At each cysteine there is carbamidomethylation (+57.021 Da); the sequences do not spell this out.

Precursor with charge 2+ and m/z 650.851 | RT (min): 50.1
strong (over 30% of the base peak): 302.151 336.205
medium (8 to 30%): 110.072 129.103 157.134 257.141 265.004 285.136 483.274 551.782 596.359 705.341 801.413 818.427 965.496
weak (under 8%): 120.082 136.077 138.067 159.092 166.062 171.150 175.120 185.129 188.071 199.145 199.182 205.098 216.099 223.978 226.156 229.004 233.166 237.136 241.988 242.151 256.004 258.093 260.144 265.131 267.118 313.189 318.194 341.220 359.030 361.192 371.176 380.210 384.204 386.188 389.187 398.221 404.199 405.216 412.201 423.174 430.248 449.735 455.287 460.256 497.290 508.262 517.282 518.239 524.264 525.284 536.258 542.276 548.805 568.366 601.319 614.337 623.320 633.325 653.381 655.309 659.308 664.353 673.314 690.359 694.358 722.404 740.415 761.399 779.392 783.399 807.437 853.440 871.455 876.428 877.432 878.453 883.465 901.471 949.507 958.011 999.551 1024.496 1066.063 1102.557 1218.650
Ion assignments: [(205.10, "y1 +W"), (302.15, "y2 +P"), (430.25, "y3 +K"), (705.34, "y6 +GSM"), (818.43, "y7 +L"), (965.50, "y8 +F"), (1102.56, "y9 +H"), (551.78, "y9^2"), (601.32, "y10^2 +V"), (199.15, "b2 +VV"), (336.21, "b3 +H"), (483.27, "b4 +F"), (596.36, "b5 +L"), (653.38, "b6 +G"), (740.42, "b7 +S"), (871.46, "b8 +M"), (999.55, "b9 +K"), (548.81, "b10^2 +P"), (318.19, "b3-18"), (722.40, "b7-18"), (853.44, "b8-18"), (171.15, "a2"), (568.37, "a5"), (226.16, "int KP"), (237.14, "int VH"), (257.14, "int HF-28"), (260.14, "int MK"), (285.14, "int HF"), (384.20, "int VHF"), (389.19, "int LGSM"), (398.22, "int HFL"), (404.20, "int GSMK"), (405.22, "int FLGS"), (497.29, "int VHFL"), (110.07, "imm(H)"), (120.08, "imm(F)"), (159.09, "imm(W)")]
Best candidate: VVHFLGSMKPW [0.99]
Molecular formula: C63H93N15O13S; Theoretical neutral mass: 1299.6798 Da; Protein: Glycogenin-2 (GYG2, O15488)

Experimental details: The sample originates from Homo sapiens. How were the ions fragmented? By HCD.